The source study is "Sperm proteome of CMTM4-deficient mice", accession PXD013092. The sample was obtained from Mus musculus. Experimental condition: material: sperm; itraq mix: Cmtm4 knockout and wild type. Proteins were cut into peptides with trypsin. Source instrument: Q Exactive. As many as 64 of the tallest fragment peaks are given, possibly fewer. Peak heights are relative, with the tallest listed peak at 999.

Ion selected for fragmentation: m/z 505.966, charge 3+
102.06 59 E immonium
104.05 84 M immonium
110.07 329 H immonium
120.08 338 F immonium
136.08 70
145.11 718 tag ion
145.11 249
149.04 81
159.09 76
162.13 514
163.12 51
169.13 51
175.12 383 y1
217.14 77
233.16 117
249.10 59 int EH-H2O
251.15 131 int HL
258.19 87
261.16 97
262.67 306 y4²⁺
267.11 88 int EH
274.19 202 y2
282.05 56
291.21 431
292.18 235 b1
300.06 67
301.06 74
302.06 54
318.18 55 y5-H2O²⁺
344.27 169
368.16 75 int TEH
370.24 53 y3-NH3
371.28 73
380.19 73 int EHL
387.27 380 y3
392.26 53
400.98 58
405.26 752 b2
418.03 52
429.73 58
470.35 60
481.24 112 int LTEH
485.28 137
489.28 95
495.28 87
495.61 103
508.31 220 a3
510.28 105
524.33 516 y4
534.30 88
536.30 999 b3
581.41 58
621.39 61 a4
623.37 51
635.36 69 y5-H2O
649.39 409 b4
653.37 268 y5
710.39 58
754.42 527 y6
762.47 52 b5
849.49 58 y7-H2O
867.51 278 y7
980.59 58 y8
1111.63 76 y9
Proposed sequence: (itraq4)-FIMILTEHLVR
Match confidence: secure
Elemental formula: C68[13C]3H118N17[15N]O16S
Cleavages seen: 10 of 10
Species: Mus musculus
Precursor neutral mass: 1514.876 Da